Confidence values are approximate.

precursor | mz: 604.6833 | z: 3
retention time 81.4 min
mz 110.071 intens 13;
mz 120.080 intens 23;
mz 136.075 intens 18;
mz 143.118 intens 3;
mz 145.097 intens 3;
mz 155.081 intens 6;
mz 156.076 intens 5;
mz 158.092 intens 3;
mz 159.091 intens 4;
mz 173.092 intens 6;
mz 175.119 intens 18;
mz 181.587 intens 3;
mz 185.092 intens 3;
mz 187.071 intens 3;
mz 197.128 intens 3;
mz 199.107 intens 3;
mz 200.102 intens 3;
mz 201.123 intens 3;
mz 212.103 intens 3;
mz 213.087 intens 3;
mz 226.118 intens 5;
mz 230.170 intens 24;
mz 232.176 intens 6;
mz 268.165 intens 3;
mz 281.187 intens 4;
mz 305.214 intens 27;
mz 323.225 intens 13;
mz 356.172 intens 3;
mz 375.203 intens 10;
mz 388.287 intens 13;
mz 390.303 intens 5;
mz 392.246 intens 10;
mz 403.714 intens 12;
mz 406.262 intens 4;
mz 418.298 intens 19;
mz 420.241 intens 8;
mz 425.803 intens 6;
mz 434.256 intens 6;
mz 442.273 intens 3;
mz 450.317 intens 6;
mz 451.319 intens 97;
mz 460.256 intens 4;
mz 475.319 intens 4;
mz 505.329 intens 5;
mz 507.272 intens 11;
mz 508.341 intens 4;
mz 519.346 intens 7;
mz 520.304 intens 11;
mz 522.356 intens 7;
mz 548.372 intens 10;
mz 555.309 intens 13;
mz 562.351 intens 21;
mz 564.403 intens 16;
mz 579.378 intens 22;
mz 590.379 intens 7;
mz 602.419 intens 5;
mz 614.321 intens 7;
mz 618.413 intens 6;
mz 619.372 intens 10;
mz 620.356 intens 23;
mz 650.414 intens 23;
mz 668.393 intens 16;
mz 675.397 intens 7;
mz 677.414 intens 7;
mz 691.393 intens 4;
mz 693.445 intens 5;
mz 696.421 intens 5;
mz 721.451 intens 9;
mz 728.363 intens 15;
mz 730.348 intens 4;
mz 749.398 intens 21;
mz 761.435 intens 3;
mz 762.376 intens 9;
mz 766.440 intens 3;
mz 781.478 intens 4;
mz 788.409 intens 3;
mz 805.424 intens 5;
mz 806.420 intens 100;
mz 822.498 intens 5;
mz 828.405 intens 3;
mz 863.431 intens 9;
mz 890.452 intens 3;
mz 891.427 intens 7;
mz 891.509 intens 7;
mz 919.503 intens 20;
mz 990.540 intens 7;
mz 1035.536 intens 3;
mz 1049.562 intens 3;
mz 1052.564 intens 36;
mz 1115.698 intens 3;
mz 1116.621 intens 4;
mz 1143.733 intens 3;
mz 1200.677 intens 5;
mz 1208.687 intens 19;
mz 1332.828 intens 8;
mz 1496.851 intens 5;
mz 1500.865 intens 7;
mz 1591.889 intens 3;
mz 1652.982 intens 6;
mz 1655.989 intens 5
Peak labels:
305.214  cleaved tag
392.246  a1+
420.241  b1+
451.319  y1+
507.272  b2+
562.351  y2-NH3+
579.378  y2+
620.356  b3+
650.414  y3+
721.451  y4+
749.398  b4+
788.409  b5-H2O+
806.420  b5+
822.498  y5+
891.509  a6+
919.503  b6+
990.540  b7+
Call: [TMTpro]-DSLEGLATAAQK[TMTpro]
Probability correct: 99%
PTMs: a TMTpro tag on the N-terminus and a TMTpro tag on K12 | Chemical formula: C66[13C]14H136N16[15N]4O26 | Calculated mass: 1811.0286 Da | Share of listed intensity explained: 41% | Cleavages seen: 11 of 11 | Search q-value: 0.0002 | Neutral mass: 1811.028 Da

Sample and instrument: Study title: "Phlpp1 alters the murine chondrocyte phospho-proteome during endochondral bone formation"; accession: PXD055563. The analysed material came from Mus musculus. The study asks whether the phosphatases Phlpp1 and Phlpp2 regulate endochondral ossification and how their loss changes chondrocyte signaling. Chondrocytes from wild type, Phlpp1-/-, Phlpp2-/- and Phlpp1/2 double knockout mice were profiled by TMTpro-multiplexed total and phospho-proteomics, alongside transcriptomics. Conditions of this sample: material: chondrocytes; extract: total protein (unenriched); fraction: 03. The protein sample was treated with trypsin for digestion. The peptides were measured on Orbitrap Fusion Lumos.